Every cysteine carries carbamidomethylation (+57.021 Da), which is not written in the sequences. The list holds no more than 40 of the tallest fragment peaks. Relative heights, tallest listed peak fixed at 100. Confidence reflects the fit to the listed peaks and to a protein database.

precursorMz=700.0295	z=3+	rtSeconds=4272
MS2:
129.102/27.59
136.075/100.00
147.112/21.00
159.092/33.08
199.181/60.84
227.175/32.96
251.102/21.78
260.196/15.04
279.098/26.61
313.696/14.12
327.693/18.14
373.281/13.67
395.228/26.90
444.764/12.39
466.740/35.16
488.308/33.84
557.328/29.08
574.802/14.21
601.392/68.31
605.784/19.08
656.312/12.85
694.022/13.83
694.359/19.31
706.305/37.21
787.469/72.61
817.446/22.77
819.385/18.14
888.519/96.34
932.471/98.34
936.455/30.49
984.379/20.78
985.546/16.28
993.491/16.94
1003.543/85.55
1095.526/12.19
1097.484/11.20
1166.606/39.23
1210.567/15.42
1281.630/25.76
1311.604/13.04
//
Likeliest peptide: LLKDSPYDYDTWLDLLK, secure, 99%
Mods: none
Formula: C99H148N20O30
Calculated mass: 2097.0670 Da
Precursor mass error: -0.2 ppm
Share of listed intensity explained: 88%
Protein: Pre-mRNA-splicing factor cwf4 (cwf4, P87312)
Species: Schizosaccharomyces pombe
Peak identities: 129.10: y1-H2O, 136.08: imm Y, 147.11: y1, 159.09: imm W, 199.18: a2, 227.18: b2, 251.10: internal YD-CO, 260.20: y2, 279.10: internal YD, 327.69: b6^2+, 373.28: y3, 444.76: y7^2+, 466.74: b8^2+, 488.31: y4, 557.33: b5, 574.80: y9-H2O^2+, 601.39: y5, 605.78: b10^2+, 656.31: b11^2+, 694.02: precursor-H2O^3+, 694.36: precursor-NH3^3+, 787.47: y6, 817.45: b7, 888.52: y7, 932.47: b8, 936.46: y15^2+, 1003.54: y8, 1095.53: b9, 1166.61: y9, 1210.57: b10, 1281.63: y10, 1311.60: b11

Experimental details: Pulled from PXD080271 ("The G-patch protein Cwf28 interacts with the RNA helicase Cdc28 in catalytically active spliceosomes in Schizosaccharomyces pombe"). The sample derives from Schizosaccharomyces pombe. Conditions of this sample: strain: h- cwf28-TAP::KanMX4; genotype: Cwf28 C-terminally TAP-tagged; material: tandem affinity purification eluate from cells; treatment: bait: Cwf28-TAP; medium: YE + 5S, 32 °C; extract: tandem affinity purification, tryptic digest. Digestion: trypsin. The instrument was LTQ Orbitrap Elite, and the fragmentation method was HCD.